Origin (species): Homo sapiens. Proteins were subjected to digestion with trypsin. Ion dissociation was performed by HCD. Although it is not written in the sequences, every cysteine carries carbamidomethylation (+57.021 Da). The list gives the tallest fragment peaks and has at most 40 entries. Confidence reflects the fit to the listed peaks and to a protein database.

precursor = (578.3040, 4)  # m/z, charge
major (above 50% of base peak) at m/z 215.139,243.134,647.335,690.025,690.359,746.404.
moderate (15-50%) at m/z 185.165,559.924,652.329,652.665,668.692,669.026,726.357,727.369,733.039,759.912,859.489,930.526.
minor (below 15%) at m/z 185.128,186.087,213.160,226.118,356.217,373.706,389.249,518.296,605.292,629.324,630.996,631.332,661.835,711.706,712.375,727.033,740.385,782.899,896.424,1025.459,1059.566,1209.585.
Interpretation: LELAEM[Oxidation]KEKYEAIVEENKK
Conf.: secure
Next best: none close
Molecular formula: C101H168N24O35S; Calculated mass: 2309.1825 Da; Precursor error: +1.9 ppm; Share of listed intensity explained: 76%; Taxon: Homo sapiens; Order taken from the database: A4-K7, E8-Y10, N17-K19
Peak annotations:
- 389.249: y3
- 518.296: y4
- 647.335: y5
- 746.404: y6
- 373.706: y6^2+
- 859.489: y7
- 930.526: y8
- 1059.566: y9
- 740.385: y12^2+
- 652.329: y16^3+
- 690.025: y17^3+
- 733.039: y18^3+
- 243.134: b2
- 356.217: b3
- 726.357: b12^2+
- 782.899: b13^2+
- 629.324: y5-H2O
- 215.139: a2
- 185.128: internal LA
- 185.165: internal IV-CO
- 213.160: internal IV
- 652.665: y16^3+ iso1
- 690.359: y17^3+ iso1